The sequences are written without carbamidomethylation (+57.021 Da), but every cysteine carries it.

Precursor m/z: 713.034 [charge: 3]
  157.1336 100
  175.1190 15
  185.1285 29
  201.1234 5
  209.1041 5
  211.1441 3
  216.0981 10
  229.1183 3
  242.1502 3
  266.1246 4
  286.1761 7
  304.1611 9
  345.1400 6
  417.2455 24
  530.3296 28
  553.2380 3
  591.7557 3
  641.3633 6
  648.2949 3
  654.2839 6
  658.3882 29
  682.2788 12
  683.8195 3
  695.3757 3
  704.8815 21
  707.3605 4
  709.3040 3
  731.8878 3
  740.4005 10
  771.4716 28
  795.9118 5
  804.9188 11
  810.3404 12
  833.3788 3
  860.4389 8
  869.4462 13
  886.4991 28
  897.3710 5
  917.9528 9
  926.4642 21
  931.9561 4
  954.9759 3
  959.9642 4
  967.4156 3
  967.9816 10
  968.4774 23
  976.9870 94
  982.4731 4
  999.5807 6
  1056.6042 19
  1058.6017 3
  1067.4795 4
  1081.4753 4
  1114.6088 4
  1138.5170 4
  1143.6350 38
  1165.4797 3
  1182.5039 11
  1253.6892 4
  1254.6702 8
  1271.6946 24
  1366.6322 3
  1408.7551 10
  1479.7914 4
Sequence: none found
Measured neutral mass: 2136.080 Da

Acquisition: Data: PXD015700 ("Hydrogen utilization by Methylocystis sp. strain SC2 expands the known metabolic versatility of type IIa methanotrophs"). Sample from Methylocystis hydrogenophila. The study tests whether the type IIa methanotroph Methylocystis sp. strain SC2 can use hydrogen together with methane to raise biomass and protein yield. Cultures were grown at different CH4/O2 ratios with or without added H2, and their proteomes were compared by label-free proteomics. The sample: strain: SC2; material: cells. Cleavage enzyme: trypsin. Analysis was carried out on Q Exactive.